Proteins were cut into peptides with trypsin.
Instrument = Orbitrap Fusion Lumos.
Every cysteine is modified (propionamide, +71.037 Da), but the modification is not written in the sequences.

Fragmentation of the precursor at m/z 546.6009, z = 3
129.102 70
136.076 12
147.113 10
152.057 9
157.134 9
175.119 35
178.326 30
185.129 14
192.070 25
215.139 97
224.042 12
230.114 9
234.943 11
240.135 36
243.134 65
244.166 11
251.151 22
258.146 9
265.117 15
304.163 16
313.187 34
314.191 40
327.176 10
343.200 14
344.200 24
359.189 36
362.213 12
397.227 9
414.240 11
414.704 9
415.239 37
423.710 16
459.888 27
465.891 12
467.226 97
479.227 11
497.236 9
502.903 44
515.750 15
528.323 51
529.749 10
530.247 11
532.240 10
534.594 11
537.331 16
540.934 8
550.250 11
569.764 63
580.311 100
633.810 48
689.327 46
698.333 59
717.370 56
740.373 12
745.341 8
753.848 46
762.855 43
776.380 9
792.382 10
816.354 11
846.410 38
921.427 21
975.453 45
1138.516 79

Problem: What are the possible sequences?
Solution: LEEKYEEHLYER (99%)

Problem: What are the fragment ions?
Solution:
y1 175.119
y2 304.163
y3 467.226
y4 580.311
y5 717.370
y5(2+) 359.189
y6 846.410
y6(2+) 423.710
y7 975.453
y8 1138.516
y8(2+) 569.764
y9(2+) 633.810
y10(2+) 698.333
y10(3+) 465.891
y11(2+) 762.855
b2 243.134
b6 792.382
b7 921.427
b8(2+) 529.749
y6-H2O(2+) 414.704
y7-H2O(2+) 479.227
y10-H2O(2+) 689.327
y11-H2O(2+) 753.848
a2 215.139
EK-H2O internal 240.135
HL internal 251.151
EK internal 258.146
EEKY internal 550.250
imm Y 136.076
b8(2+)+i 530.247